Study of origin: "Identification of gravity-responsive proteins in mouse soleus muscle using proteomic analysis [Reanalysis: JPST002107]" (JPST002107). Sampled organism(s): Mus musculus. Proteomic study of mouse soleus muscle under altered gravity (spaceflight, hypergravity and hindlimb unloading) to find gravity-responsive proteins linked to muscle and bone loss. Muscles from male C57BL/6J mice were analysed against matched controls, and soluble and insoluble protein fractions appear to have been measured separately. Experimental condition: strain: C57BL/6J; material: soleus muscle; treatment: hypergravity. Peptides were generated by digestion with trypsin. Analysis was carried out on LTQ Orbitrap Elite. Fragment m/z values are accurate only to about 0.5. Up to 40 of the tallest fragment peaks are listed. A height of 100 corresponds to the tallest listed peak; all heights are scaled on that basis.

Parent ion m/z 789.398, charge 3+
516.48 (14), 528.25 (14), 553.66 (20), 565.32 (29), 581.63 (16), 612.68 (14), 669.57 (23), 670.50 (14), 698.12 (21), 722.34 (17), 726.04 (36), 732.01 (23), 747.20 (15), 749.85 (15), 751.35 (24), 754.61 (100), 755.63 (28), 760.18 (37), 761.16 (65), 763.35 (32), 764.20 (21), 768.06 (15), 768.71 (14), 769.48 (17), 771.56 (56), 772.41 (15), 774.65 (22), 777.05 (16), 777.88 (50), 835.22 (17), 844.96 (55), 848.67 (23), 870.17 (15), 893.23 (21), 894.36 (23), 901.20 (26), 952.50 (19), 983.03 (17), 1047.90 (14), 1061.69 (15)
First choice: [Carbamidomethyl]-QGQYSPMAIEEQVAVIYAGVR [25%]; QGQYSPM[Carbamidomethyl]AIEEQVAVIYAGVR [5%]
Same sequence; the site is what is uncertain.
Fragment assignments for the leading candidate: 565.32: y5; 777.88: y7; 844.96: b15(2+); 848.67: y8; 983.03: b17(2+)